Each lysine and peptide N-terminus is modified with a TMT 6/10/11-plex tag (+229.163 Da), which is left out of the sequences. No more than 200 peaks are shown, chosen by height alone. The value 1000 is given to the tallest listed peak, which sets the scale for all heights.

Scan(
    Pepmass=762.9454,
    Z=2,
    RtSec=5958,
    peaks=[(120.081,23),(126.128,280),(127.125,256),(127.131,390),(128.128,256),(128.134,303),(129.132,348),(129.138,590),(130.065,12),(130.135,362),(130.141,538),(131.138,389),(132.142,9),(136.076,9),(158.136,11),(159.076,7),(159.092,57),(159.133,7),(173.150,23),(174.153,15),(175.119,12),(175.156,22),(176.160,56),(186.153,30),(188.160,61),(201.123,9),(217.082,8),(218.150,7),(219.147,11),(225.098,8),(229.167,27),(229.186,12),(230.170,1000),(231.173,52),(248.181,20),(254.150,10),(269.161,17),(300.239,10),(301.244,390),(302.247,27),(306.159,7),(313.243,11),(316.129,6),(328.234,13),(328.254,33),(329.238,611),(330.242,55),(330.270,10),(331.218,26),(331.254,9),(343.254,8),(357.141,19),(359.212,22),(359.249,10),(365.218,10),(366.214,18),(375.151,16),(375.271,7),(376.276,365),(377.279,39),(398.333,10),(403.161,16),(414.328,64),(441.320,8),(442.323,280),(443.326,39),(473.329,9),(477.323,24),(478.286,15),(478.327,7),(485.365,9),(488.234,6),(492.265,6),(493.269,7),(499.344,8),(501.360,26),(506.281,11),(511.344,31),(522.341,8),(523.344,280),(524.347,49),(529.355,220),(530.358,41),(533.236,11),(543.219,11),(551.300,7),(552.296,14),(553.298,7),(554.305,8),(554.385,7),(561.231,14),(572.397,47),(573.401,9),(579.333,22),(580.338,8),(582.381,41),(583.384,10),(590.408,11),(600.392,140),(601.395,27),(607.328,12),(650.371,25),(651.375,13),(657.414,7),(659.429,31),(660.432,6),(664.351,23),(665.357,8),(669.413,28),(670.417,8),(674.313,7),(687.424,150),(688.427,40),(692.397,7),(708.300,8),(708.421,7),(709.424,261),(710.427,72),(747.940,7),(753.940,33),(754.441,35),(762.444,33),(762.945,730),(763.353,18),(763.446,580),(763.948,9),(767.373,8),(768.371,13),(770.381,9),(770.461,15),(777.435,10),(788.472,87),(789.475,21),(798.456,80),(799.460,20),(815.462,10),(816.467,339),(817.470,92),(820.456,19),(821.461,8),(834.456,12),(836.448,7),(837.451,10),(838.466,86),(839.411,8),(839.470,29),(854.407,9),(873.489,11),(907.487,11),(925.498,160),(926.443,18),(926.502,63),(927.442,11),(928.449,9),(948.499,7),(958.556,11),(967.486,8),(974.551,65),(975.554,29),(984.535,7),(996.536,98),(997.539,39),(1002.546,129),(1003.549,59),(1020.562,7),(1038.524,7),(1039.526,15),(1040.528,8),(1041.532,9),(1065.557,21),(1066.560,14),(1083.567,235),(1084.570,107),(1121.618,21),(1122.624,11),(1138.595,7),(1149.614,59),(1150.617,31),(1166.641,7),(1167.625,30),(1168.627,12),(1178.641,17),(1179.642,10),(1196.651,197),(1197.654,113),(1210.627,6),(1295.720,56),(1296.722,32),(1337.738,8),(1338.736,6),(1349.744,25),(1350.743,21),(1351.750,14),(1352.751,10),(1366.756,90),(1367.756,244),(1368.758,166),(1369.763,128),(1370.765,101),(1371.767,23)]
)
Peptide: VISASEWFK 99%
Formula: C67[13C]8H115N13[15N]2O18
Precursor error: +0.6 ppm
Cleavages seen: 8 of 8
Peak annotations: 120.081 is imm F, 126.128 is tag reporter, 127.125 is tag reporter, 127.131 is tag reporter, 128.128 is tag reporter, 128.134 is tag reporter, 129.132 is tag reporter, 129.138 is tag reporter, 130.135 is tag reporter, 130.141 is tag reporter, 131.138 is tag reporter, 132.142 is tag reporter isotope, 159.076 is SA internal, 159.092 is imm W, 201.123 is IS internal, 217.082 is SE internal, 230.170 is cleaved tag, 231.173 is cleaved tag isotope, 301.244 is a(1), 302.247 is a(1) isotope, 316.129 is EW internal, 329.238 is b(1), 330.242 is b(1) isotope, 359.249 is y(1)-NH3, 375.151 is SASE internal, 376.276 is y(1), 377.279 is y(1) isotope, 403.161 is SEW internal, 414.328 is a(2), 442.323 is b(2), 443.326 is b(2) isotope, 501.360 is a(3), 511.344 is b(3)-H2O, 523.344 is y(2), 524.347 is y(2) isotope, 529.355 is b(3), 530.358 is b(3) isotope, 572.397 is a(4), 573.401 is a(4) isotope, 582.381 is b(4)-H2O, 583.384 is b(4)-H2O isotope, 600.392 is b(4), 601.395 is b(4) isotope, 659.429 is a(5), 660.432 is a(5) isotope, 669.413 is b(5)-H2O, 670.417 is b(5)-H2O isotope, 687.424 is b(5), 688.427 is b(5) isotope, 692.397 is y(3)-NH3, 709.424 is y(3), 710.427 is y(3) isotope, 753.940 is precursor-H2O 2+, 754.441 is precursor-H2O 2+ isotope, 762.945 is precursor 2+, 763.446 is precursor 2+ isotope, 763.948 is precursor 2+ 2nd isotope, 788.472 is a(6), 789.475 is a(6) isotope, 798.456 is b(6)-H2O, 799.460 is b(6)-H2O isotope, 816.467 is b(6), 817.470 is b(6) isotope, 820.456 is y(4)-H2O, 821.461 is y(4)-H2O isotope, 838.466 is y(4), 839.470 is y(4) isotope, 907.487 is y(5)-H2O, 925.498 is y(5), 926.502 is y(5) isotope, 974.551 is a(7), 975.554 is a(7) isotope, 984.535 is b(7)-H2O, 996.536 is y(6), 997.539 is y(6) isotope, 1002.546 is b(7), 1003.549 is b(7) isotope, 1065.557 is y(7)-H2O, 1066.560 is y(7)-H2O isotope, 1083.567 is y(7), 1084.570 is y(7) isotope, 1121.618 is a(8), 1122.624 is a(8) isotope, 1149.614 is b(8), 1150.617 is b(8) isotope, 1178.641 is y(8)-H2O, 1179.642 is y(8)-H2O isotope, 1196.651 is y(8), 1197.654 is y(8) isotope

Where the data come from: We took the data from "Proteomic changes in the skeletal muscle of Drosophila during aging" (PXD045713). Organism(s): Drosophila melanogaster. Thoraces (50 per sample) homogenised in 8 M urea, LysC/trypsin digestion, TMT 10-plex labelling, pooled, basic pH reverse-phase fractionation, acidic pH C18 nanoLC-MS/MS on Orbitrap Fusion, data-dependent HCD. The peptides come from proteins digested with trypsin. The instrument in this experiment was Orbitrap Fusion; ions were fragmented by HCD.